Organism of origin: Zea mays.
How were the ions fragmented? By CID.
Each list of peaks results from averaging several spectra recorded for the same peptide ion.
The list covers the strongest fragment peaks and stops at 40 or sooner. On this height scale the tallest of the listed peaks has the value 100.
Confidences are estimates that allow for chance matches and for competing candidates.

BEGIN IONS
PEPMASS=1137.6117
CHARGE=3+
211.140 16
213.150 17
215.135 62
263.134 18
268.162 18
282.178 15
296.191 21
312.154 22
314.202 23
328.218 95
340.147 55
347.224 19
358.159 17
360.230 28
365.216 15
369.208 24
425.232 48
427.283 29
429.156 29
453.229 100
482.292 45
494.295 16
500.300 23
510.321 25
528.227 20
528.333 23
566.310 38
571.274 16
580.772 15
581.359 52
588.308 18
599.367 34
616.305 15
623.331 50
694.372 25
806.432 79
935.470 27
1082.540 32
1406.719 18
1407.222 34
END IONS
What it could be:
- TLLVTAPGLGQYISGAILFEETLYQSAVDGRK	0.60
Peaks accounted for: 215.14 b2, 268.16 int PGL, 296.19 int LVT-H2O, 314.20 int LVT, 328.22 b3, 360.23 y3, 369.21 int VTAP, 427.28 b4, 510.32 b5-H2O, 528.33 b5, 581.36 b6-H2O, 599.37 b6, 616.31 int PGLGQY, 1406.72 y26++, 1407.22 y26++ isotope